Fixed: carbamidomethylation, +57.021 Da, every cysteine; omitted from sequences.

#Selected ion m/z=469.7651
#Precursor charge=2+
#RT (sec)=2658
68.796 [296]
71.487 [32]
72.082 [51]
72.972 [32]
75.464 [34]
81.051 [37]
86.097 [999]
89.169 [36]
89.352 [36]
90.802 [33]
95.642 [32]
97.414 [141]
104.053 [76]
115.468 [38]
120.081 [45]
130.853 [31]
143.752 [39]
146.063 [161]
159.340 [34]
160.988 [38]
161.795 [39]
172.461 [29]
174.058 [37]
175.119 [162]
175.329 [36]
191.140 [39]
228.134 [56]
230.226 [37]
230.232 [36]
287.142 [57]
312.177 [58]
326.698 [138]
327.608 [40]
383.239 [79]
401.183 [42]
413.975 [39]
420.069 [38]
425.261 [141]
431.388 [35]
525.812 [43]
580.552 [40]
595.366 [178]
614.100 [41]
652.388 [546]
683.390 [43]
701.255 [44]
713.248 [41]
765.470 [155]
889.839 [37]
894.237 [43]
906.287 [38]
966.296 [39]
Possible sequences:
* (+42.01)-MLGGLLHR: 99%
PTMs: acetylation on the N-terminus | Elemental formula: C41H71N13O10S | Calculated monoisotopic mass: 937.5168 Da | Mass error: -1.2 ppm | Observed mass: 937.516 Da
Explained peaks:
86.097: immonium L/I
104.053: immonium M
146.063: a1
174.058: b1
175.119: y1
228.134: int. LGG
287.142: b2
312.177: y2
326.698: y6(2+)
383.239: y7(2+)
401.183: b4
425.261: y3
595.366: y5
652.388: y6
765.470: y7

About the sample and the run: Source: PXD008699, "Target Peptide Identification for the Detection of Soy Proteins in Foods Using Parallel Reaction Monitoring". Sample origin: Glycine max. Experimental condition: material: seed (soy ingredient); extract: Tris-HCl urea DTT PVPP buffer, tryptic digest. Protein cleavage by trypsin. The mass spectrometer used was Q Exactive, with HCD as the fragmentation method.